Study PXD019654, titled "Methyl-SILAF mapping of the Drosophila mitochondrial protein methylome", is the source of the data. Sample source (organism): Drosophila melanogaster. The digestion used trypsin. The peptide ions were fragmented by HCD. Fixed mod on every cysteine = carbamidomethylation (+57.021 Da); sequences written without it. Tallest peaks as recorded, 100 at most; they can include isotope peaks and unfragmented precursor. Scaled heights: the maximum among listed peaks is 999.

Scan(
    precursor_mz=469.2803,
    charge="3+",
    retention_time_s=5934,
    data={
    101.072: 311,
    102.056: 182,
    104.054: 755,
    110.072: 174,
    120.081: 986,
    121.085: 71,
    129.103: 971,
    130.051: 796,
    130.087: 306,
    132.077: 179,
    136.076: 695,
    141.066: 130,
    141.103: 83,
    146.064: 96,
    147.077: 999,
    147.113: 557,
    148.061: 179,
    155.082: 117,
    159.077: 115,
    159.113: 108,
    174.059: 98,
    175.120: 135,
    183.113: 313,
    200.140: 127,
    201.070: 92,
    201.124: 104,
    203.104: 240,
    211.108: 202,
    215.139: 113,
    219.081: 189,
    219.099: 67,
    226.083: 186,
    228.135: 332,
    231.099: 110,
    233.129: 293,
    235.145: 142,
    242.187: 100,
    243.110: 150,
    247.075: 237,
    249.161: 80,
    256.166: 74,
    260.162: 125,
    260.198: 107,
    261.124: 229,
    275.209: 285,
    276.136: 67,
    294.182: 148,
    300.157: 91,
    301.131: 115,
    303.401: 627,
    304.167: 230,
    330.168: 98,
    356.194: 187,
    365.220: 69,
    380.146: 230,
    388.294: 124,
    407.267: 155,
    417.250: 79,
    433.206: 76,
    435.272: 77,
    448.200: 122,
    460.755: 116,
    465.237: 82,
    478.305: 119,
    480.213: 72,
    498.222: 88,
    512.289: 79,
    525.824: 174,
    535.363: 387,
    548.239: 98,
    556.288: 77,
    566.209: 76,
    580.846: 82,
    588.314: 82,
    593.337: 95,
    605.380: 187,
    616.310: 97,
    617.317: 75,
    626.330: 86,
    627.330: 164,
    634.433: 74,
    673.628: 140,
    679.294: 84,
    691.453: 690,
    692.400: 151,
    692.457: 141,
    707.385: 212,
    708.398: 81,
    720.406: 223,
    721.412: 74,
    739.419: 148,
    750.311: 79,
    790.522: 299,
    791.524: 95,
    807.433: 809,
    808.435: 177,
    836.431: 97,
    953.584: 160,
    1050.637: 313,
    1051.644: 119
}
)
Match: LNQPYVGVFLKK (secure)
Modified residues: none; Elemental formula: C68H108N16O16; Calculated monoisotopic mass: 1404.8129 Da; Precursor error: +4.4 ppm; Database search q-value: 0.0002; Protein match: Lon protease homolog, mitochondrial (Lon, Q7KUT2); Organism: Drosophila melanogaster; Observed mass: 1404.819 Da; Stretches of unproven order: L1-N2
Peak annotations: 147.113 -> y1; 275.209 -> y2; 388.294 -> y3; 535.363 -> y4; 634.433 -> y5; 691.453 -> y6; 790.522 -> y7; 953.584 -> y8; 1050.637 -> y9; 525.824 -> y9++; 228.135 -> b2; 356.194 -> b3; 616.310 -> b5; 129.103 -> y1-H2O; 130.087 -> y1-NH3; 211.108 -> b2-NH3; 200.140 -> a2; 588.314 -> a5; 256.166 -> int. VGV; 304.167 -> int. GVF; 417.250 -> int. GVFL; 101.072 -> imm. Q; 120.081 -> imm. F; 136.076 -> imm. Y; 121.085 -> imm. F isotope; 617.317 -> b5 isotope; 692.457 -> y6 isotope; 791.524 -> y7 isotope; 1051.644 -> y9 isotope